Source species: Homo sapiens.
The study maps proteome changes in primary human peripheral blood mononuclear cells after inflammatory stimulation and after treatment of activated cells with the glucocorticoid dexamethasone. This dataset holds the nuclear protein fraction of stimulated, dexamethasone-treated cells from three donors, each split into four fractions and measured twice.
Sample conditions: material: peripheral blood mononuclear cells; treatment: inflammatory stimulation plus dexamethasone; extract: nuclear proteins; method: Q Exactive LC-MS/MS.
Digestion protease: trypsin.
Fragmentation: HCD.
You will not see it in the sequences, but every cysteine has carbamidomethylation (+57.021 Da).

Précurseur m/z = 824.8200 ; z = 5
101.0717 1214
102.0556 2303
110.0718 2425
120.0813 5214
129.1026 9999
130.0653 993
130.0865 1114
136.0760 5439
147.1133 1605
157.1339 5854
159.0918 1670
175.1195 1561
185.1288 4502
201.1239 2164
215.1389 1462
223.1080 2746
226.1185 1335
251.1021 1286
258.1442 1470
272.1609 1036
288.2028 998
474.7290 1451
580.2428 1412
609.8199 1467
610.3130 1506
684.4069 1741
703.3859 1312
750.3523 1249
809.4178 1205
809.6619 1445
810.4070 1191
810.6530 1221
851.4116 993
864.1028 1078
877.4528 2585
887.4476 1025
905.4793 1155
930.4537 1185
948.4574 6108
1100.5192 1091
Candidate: LASYLDKVQALEEANN[Deamidated]DLENKIQDWYDKKGPAAIQK [very low, 10%] / LASYLDKVQALEEANNDLEN[Deamidated]KIQDWYDKKGPAAIQK [very low, 10%] / LASYLDKVQALEEAN[Deamidated]NDLENKIQDWYDKKGPAAIQK [very low, 10%] / LASYLDKVQ[Deamidated]ALEEANNDLENKIQDWYDKKGPAAIQK [very low, 10%]
The fragments leave the site open.
Peak labels for the first candidate:
147.11 y1
684.41 y7
887.45 y23³⁺
930.45 y24³⁺
185.13 b2
272.16 b3
129.10 y1-H2O
130.09 y1-NH3
258.14 y2-NH3
157.13 a2
226.12 GPA internal
101.07 imm. Q
102.06 imm. E
136.08 imm. Y
159.09 imm. W